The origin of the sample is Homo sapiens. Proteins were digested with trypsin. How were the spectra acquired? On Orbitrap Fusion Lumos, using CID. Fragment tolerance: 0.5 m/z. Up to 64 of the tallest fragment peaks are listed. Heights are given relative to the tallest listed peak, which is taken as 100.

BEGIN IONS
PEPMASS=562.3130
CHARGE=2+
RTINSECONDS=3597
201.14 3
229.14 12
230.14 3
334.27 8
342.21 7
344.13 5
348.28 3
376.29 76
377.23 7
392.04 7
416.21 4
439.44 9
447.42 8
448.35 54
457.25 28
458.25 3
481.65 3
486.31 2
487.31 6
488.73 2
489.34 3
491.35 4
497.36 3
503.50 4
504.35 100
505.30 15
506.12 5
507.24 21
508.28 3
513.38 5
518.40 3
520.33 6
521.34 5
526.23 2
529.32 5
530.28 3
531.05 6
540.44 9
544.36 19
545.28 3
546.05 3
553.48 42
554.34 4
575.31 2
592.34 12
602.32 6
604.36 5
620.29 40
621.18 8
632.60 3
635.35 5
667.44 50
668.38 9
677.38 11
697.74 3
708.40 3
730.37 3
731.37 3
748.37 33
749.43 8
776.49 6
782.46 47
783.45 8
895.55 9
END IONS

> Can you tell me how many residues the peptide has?
It has 7 residues.

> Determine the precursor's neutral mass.
Computed: 1122.611 Da. Method: (m/z − 1.00728) × 2.

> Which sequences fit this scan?
IDIDYQK[TMT6plex]
Est. probability: 0.99

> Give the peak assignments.
376.29 is y(1) +K[TMT6plex] | 504.35 is y(2) +Q | 667.44 is y(3) +Y | 782.46 is y(4) +D | 895.55 is y(5) +I | 448.35 is y(5) 2+ | 229.14 is b(2) +ID | 342.21 is b(3) +I | 457.25 is b(4) +D | 620.29 is b(5) +Y | 748.37 is b(6) +Q | 486.31 is y(2)-H2O | 487.31 is y(2)-NH3 | 602.32 is b(5)-H2O | 730.37 is b(6)-H2O | 731.37 is b(6)-NH3 | 201.14 is a(2) | 592.34 is a(5) | 553.48 is parent-H2O 2+ | 377.23 is y(1) 13C | 458.25 is b(4) 13C | 505.30 is y(2) 13C | 621.18 is b(5) 13C | 668.38 is y(3) 13C | 749.43 is b(6) 13C | 783.45 is y(4) 13C